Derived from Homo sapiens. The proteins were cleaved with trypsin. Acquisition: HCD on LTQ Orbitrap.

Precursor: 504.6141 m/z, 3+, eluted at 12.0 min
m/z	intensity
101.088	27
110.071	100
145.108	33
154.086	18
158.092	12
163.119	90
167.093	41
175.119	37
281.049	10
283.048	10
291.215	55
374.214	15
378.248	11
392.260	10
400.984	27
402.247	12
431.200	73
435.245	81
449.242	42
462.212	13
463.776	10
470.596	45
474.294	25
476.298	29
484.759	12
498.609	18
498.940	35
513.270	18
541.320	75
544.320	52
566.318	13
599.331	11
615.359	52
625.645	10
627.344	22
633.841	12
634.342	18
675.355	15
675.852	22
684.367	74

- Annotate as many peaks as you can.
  {"175.12": "y1", "374.21": "y4", "544.32": "y6", "615.36": "y7", "541.32": "y10(2+)", "627.34": "y12(2+)", "431.20": "b3", "449.24": "b6(2+)", "484.76": "b7(2+)", "513.27": "b8(2+)", "633.84": "b11(2+)", "158.09": "y1-NH3", "498.61": "p-H2O(3+)", "498.94": "p-NH3(3+)", "110.07": "imm H", "145.11": "intact tag", "634.34": "b11(2+) 13C"}

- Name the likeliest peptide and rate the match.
  (itraq4)-NGDK(itraq4)GHAGLAGAR
Est. probability: 99%